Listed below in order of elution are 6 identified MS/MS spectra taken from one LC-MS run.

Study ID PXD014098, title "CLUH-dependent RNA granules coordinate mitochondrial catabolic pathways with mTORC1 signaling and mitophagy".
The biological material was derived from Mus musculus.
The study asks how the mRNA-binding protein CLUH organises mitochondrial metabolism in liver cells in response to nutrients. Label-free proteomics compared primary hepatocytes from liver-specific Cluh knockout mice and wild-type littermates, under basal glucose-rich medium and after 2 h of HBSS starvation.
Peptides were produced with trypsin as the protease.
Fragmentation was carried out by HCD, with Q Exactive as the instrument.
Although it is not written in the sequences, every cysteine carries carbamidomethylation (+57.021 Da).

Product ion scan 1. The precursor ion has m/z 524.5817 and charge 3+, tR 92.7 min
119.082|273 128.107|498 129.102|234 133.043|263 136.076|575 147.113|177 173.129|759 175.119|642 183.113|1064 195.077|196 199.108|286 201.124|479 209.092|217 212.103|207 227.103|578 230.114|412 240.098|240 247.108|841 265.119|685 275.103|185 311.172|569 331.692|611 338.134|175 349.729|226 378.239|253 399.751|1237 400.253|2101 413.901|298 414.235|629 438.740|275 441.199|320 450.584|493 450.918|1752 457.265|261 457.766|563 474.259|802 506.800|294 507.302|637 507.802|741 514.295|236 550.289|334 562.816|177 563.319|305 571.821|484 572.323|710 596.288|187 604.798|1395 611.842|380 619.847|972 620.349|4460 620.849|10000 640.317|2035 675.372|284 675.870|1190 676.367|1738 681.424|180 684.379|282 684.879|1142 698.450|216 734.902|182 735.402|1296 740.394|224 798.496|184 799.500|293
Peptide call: EYACTAVDMISRR (high)
Matched peaks:
119.082|273[unknown] 128.107|498[unknown] 129.102|234[unknown] 133.043|263[immonium C(cam)] 136.076|575[immonium Y] 147.113|177[unknown] 173.129|759[unknown] 175.119|642[y1] 183.113|1064[unknown] 195.077|196[unknown] 199.108|286[unknown] 201.124|479[unknown] 209.092|217[unknown] 212.103|207[unknown] 227.103|578[unknown] 230.114|412[unknown] 240.098|240[unknown] 247.108|841[unknown] 265.119|685[a2] 275.103|185[b2-H2O] 311.172|569[unknown] 331.692|611[y5^2] 338.134|175[unknown] 349.729|226[unknown] 378.239|253[unknown] 399.751|1237[unknown] 400.253|2101[unknown] 413.901|298[unknown] 414.235|629[unknown] 438.740|275[y7^2] 441.199|320[unknown] 450.584|493[unknown] 450.918|1752[unknown] 457.265|261[unknown] 457.766|563[unknown] 474.259|802[y8^2] 506.800|294[unknown] 507.302|637[unknown] 507.802|741[unknown] 514.295|236[unknown] 550.289|334[unknown] 562.816|177[unknown] 563.319|305[unknown] 571.821|484[unknown] 572.323|710[unknown] 596.288|187[y10-NH3^2] 604.798|1395[y10^2] 611.842|380[unknown] 619.847|972[unknown] 620.349|4460[unknown] 620.849|10000[unknown] 640.317|2035[y11^2] 675.372|284[unknown] 675.870|1190[unknown] 676.367|1738[unknown] 681.424|180[unknown] 684.379|282[unknown] 684.879|1142[unknown] 698.450|216[unknown] 734.902|182[unknown] 735.402|1296[unknown] 740.394|224[unknown] 798.496|184[unknown] 799.500|293[unknown]

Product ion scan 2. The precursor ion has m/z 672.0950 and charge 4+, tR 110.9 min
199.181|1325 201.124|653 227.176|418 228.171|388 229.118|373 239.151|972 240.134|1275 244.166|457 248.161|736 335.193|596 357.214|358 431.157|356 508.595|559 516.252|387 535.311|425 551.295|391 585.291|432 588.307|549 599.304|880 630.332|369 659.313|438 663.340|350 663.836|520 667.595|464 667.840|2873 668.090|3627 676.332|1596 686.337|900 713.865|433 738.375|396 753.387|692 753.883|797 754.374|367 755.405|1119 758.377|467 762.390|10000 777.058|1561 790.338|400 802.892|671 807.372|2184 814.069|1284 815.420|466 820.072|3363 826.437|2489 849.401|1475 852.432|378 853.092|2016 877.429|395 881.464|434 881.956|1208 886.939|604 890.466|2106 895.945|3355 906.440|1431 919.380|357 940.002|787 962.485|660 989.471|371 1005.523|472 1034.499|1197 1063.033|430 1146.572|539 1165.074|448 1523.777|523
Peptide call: KVEGFDMVQKPSNYERLESLSTK (very high)
Matched peaks:
199.181|1325[unknown] 201.124|653[unknown] 227.176|418[unknown] 228.171|388[b2] 229.118|373[int(VE)] 239.151|972[unknown] 240.134|1275[unknown] 244.166|457[unknown] 248.161|736[y2] 335.193|596[y3] 357.214|358[b3] 431.157|356[unknown] 508.595|559[y13^3] 516.252|387[unknown] 535.311|425[y5] 551.295|391[y14^3] 585.291|432[unknown] 588.307|549[unknown] 599.304|880[unknown] 630.332|369[b11^2] 659.313|438[unknown] 663.340|350[unknown] 663.836|520[unknown] 667.595|464[p-H2O^4] 667.840|2873[p-NH3^4] 668.090|3627[p-NH3^4+i] 676.332|1596[b6] 686.337|900[unknown] 713.865|433[y12^2] 738.375|396[unknown] 753.387|692[y13-H2O^2] 753.883|797[y13-NH3^2] 754.374|367[unknown] 755.405|1119[unknown] 758.377|467[unknown] 762.390|10000[y13^2] 777.058|1561[y20^3] 790.338|400[unknown] 802.892|671[unknown] 807.372|2184[b7] 814.069|1284[unknown] 815.420|466[unknown] 820.072|3363[y21^3] 826.437|2489[y14^2] 849.401|1475[unknown] 852.432|378[unknown] 853.092|2016[y22^3] 877.429|395[unknown] 881.464|434[y15-H2O^2] 881.956|1208[y15-NH3^2] 886.939|604[unknown] 890.466|2106[y15^2] 895.945|3355[unknown] 906.440|1431[b8] 919.380|357[unknown] 940.002|787[y16^2] 962.485|660[unknown] 989.471|371[unknown] 1005.523|472[y17^2] 1034.499|1197[b9] 1063.033|430[y18^2] 1146.572|539[unknown] 1165.074|448[y20^2] 1523.777|523[y13]
Likely interfering peptide: VTNEYNESLLYSPEEPK [z=3] - b2 201.124, y2 244.166, y5 599.304, y6 686.337, y7 849.401, y8 962.485

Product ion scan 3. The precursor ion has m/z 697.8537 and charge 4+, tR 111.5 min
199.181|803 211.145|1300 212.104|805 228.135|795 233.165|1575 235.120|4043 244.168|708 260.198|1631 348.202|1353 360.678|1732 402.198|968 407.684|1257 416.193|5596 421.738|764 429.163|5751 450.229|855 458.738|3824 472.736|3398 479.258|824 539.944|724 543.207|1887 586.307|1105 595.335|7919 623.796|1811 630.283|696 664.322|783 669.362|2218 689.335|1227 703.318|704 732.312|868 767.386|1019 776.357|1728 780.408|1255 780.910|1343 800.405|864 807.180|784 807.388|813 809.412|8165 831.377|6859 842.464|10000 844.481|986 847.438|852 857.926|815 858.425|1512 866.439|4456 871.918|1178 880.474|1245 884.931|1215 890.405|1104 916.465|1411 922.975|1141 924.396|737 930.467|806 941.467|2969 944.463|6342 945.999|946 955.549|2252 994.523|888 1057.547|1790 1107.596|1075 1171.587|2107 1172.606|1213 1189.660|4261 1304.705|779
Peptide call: VM[Oxidation]DRQGQIINPSEDPHLPQEEVLK (high)
Matched peaks:
199.181|803[unknown] 211.145|1300[int(LP)] 212.104|805[int(NP)] 228.135|795[int(IN)] 233.165|1575[unknown] 235.120|4043[int(PH)] 244.168|708[unknown] 260.198|1631[y2] 348.202|1353[int(PHL)] 360.678|1732[unknown] 402.198|968[unknown] 407.684|1257[b7-NH3^2] 416.193|5596[b7^2] 421.738|764[y7^2] 429.163|5751[int(PSED)] 450.229|855[unknown] 458.738|3824[unknown] 472.736|3398[b8^2] 479.258|824[unknown] 539.944|724[y14^3] 543.207|1887[unknown] 586.307|1105[b10^2] 595.335|7919[y10^2] 623.796|1811[unknown] 630.283|696[unknown] 664.322|783[unknown] 669.362|2218[unknown] 689.335|1227[unknown] 703.318|704[b6] 732.312|868[unknown] 767.386|1019[b7-CH4SO] 776.357|1728[unknown] 780.408|1255[unknown] 780.910|1343[unknown] 800.405|864[y14-H2O^2] 807.180|784[unknown] 807.388|813[unknown] 809.412|8165[y14^2] 831.377|6859[b7] 842.464|10000[y7] 844.481|986[unknown] 847.438|852[unknown] 857.926|815[y15-NH3^2] 858.425|1512[y15-NH3^2+i] 866.439|4456[y15^2] 871.918|1178[unknown] 880.474|1245[unknown] 884.931|1215[unknown] 890.405|1104[unknown] 916.465|1411[a8] 922.975|1141[y16^2] 924.396|737[unknown] 930.467|806[unknown] 941.467|2969[unknown] 944.463|6342[b8] 945.999|946[unknown] 955.549|2252[y8] 994.523|888[unknown] 1057.547|1790[b9] 1107.596|1075[b10-CH4SO] 1171.587|2107[b10] 1172.606|1213[unknown] 1189.660|4261[y10] 1304.705|779[unknown]

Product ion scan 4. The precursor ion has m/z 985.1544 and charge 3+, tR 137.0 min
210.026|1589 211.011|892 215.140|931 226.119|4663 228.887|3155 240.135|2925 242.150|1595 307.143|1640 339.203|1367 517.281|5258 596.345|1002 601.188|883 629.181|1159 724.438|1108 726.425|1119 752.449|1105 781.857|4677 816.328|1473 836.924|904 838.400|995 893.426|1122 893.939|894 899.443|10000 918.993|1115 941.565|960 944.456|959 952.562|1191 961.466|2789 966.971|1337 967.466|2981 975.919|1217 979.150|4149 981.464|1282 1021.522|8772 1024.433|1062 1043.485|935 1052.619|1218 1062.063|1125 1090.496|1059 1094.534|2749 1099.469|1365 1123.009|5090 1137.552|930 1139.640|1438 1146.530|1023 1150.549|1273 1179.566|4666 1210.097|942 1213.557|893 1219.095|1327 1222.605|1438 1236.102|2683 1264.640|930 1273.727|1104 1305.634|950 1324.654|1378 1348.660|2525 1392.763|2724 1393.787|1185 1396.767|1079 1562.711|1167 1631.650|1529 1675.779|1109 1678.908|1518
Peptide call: EKPQIICYPETGHHIEPPYFPLCK (high)
Matched peaks:
210.026|1589[unknown] 211.011|892[unknown] 215.140|931[unknown] 226.119|4663[unknown] 228.887|3155[unknown] 240.135|2925[b2-H2O] 242.150|1595[unknown] 307.143|1640[y2] 339.203|1367[int(PQI)] 517.281|5258[y4] 596.345|1002[b5] 601.188|883[unknown] 629.181|1159[unknown] 724.438|1108[unknown] 726.425|1119[unknown] 752.449|1105[unknown] 781.857|4677[unknown] 816.328|1473[unknown] 836.924|904[unknown] 838.400|995[unknown] 893.426|1122[b15-H2O^2] 893.939|894[b15-NH3^2] 899.443|10000[y22^3] 918.993|1115[unknown] 941.565|960[unknown] 944.456|959[unknown] 952.562|1191[unknown] 961.466|2789[y16^2] 966.971|1337[b16^2] 967.466|2981[b16^2+i] 975.919|1217[unknown] 979.150|4149[p-H2O^3] 981.464|1282[unknown] 1021.522|8772[y8] 1024.433|1062[unknown] 1043.485|935[unknown] 1052.619|1218[unknown] 1062.063|1125[unknown] 1090.496|1059[unknown] 1094.534|2749[unknown] 1099.469|1365[unknown] 1123.009|5090[y18^2] 1137.552|930[unknown] 1139.640|1438[unknown] 1146.530|1023[unknown] 1150.549|1273[y9] 1179.566|4666[y19^2] 1210.097|942[b20-H2O^2] 1213.557|893[unknown] 1219.095|1327[b20^2] 1222.605|1438[unknown] 1236.102|2683[y20^2] 1264.640|930[unknown] 1273.727|1104[unknown] 1305.634|950[unknown] 1324.654|1378[unknown] 1348.660|2525[y22^2] 1392.763|2724[unknown] 1393.787|1185[unknown] 1396.767|1079[unknown] 1562.711|1167[unknown] 1631.650|1529[unknown] 1675.779|1109[unknown] 1678.908|1518[unknown]

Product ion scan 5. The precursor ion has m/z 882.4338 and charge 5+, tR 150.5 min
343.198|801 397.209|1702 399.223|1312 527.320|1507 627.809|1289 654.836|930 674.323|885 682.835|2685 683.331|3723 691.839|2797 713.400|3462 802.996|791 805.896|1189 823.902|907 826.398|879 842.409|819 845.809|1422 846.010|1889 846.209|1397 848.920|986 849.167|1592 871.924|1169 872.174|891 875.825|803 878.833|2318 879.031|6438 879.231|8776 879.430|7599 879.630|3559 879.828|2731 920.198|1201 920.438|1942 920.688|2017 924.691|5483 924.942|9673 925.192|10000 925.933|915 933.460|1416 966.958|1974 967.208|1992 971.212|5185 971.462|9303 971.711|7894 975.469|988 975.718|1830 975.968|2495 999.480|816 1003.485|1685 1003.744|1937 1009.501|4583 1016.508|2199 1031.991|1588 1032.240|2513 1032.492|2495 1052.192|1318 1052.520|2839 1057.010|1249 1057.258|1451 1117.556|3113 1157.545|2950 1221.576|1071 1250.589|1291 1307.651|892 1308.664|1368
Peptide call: ALVDKWPDFNTVVVRPREQEMGDDLDQHTNTYQIYSK (high)
Matched peaks:
343.198|801[int(VDK)] 397.209|1702[y3] 399.223|1312[b4] 527.320|1507[b5] 627.809|1289[y10^2] 654.836|930[unknown] 674.323|885[unknown] 682.835|2685[y11-H2O^2] 683.331|3723[y11-NH3^2] 691.839|2797[y11^2] 713.400|3462[b6] 802.996|791[unknown] 805.896|1189[y13^2] 823.902|907[unknown] 826.398|879[unknown] 842.409|819[unknown] 845.809|1422[unknown] 846.010|1889[unknown] 846.209|1397[unknown] 848.920|986[unknown] 849.167|1592[unknown] 871.924|1169[unknown] 872.174|891[unknown] 875.825|803[unknown] 878.833|2318[p-H2O^5] 879.031|6438[p-NH3^5] 879.231|8776[p-NH3^5+i] 879.430|7599[p-NH3^5+2i] 879.630|3559[p-NH3^5+3i] 879.828|2731[unknown] 920.198|1201[unknown] 920.438|1942[unknown] 920.688|2017[unknown] 924.691|5483[unknown] 924.942|9673[unknown] 925.192|10000[unknown] 925.933|915[unknown] 933.460|1416[b24^3] 966.958|1974[unknown] 967.208|1992[unknown] 971.212|5185[unknown] 971.462|9303[unknown] 971.711|7894[unknown] 975.469|988[unknown] 975.718|1830[unknown] 975.968|2495[unknown] 999.480|816[y8-NH3] 1003.485|1685[unknown] 1003.744|1937[unknown] 1009.501|4583[b26^3] 1016.508|2199[y8] 1031.991|1588[unknown] 1032.240|2513[unknown] 1032.492|2495[unknown] 1052.192|1318[b27^3] 1052.520|2839[b27^3+i] 1057.010|1249[unknown] 1057.258|1451[unknown] 1117.556|3113[y9] 1157.545|2950[unknown] 1221.576|1071[unknown] 1250.589|1291[unknown] 1307.651|892[unknown] 1308.664|1368[unknown]

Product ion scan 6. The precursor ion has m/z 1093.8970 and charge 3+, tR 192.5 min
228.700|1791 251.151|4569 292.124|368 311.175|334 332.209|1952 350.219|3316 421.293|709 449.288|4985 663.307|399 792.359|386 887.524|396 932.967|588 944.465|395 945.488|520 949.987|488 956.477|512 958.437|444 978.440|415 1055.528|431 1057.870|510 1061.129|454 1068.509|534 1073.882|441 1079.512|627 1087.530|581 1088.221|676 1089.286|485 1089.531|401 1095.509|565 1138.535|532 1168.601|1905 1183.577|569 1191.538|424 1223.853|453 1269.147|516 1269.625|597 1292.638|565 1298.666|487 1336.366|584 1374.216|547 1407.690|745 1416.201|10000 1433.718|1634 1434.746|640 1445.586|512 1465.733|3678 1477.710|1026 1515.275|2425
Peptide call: HLVVPNVQTGQLEPLLSRFTEEEEQQMK (high)
Matched peaks:
228.700|1791[unknown] 251.151|4569[b2] 292.124|368[unknown] 311.175|334[unknown] 332.209|1952[b3-H2O] 350.219|3316[b3] 421.293|709[a4] 449.288|4985[b4] 663.307|399[y5] 792.359|386[y6] 887.524|396[b8] 932.967|588[y15^2] 944.465|395[unknown] 945.488|520[unknown] 949.987|488[unknown] 956.477|512[unknown] 958.437|444[unknown] 978.440|415[unknown] 1055.528|431[unknown] 1057.870|510[unknown] 1061.129|454[unknown] 1068.509|534[unknown] 1073.882|441[unknown] 1079.512|627[unknown] 1087.530|581[unknown] 1088.221|676[p-NH3^3] 1089.286|485[unknown] 1089.531|401[unknown] 1095.509|565[unknown] 1138.535|532[unknown] 1168.601|1905[unknown] 1183.577|569[unknown] 1191.538|424[unknown] 1223.853|453[unknown] 1269.147|516[unknown] 1269.625|597[unknown] 1292.638|565[unknown] 1298.666|487[unknown] 1336.366|584[unknown] 1374.216|547[unknown] 1407.690|745[y24-NH3^2] 1416.201|10000[y24^2] 1433.718|1634[unknown] 1434.746|640[unknown] 1445.586|512[unknown] 1465.733|3678[y25^2] 1477.710|1026[unknown] 1515.275|2425[y26^2]